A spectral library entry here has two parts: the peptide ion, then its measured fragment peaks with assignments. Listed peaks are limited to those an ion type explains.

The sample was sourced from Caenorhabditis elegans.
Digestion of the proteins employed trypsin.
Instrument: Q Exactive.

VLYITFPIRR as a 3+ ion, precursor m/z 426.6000
120.0810 100 (imm. F)
136.0757 43 (imm. Y)
175.1187 31 (y1)
185.1650 58 (a2)
213.1599 15 (b2)
249.1592 26 (internal LY-CO)
271.1826 8 (y4++)
277.1546 7 (internal LY)
344.7164 7 (y5++)
395.2390 9 (y6++)
451.7811 22 (y7++)
533.3141 98 (y8++)
589.8508 20 (y9++)
772.4415 6 (y6-NH3)
789.4693 8 (y6)
Confidence: fairly confident, 90%

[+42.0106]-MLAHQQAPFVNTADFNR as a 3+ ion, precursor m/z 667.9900
175.1192 35 (y1)
289.1619 35 (y2)
436.2297 44 (y3)
551.2514 19 (y4)
622.2968 35 (y5)
623.2950 41 (b5)
723.3422 19 (y6)
751.3637 98 (b6)
822.3873 100 (b7)
837.3840 69 (y7)
1066.5088 48 (b9)
Confidence: confident, 99%

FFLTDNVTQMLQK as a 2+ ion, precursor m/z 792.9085
120.0808 81 (imm. F)
129.1018 10 (y1-H2O)
147.1121 11 (y1)
258.1442 13 (y2-NH3)
267.1487 100 (a2)
275.1707 11 (y2)
295.1437 92 (b2)
361.1503 4 (internal TQM)
373.1898 3 (internal QML)
388.2543 14 (y3)
408.2262 9 (b3)
509.2755 3 (b4)
519.2944 23 (y4)
636.8306 4 (y11-H2O++)
647.3510 9 (y5)
710.8641 3 (y12-NH3++)
748.4006 39 (y6)
847.4687 10 (y7)
961.5102 17 (y8)
1059.5200 4 (y9-NH3)
1076.5315 32 (y9)
1177.5822 41 (y10)
1290.6669 20 (y11)
Confidence: confident, 99%

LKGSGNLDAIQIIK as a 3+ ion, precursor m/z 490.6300
129.1024 100 (y1-H2O)
147.1126 37 (y1)
260.1964 22 (y2)
300.1552 17 (internal LDA)
313.1860 36 (internal AIQ)
355.2351 8 (internal IQI)
373.2823 11 (y3)
426.2711 5 (internal AIQI)
484.3139 19 (y4-NH3)
501.3379 27 (y4)
540.2753 17 (b6-NH3)
557.3054 40 (b6)
614.4246 23 (y5)
685.4568 39 (y6)
767.3949 4 (b8-H2O)
785.4133 7 (b8)
800.4897 44 (y7)
Confidence: confident, 99%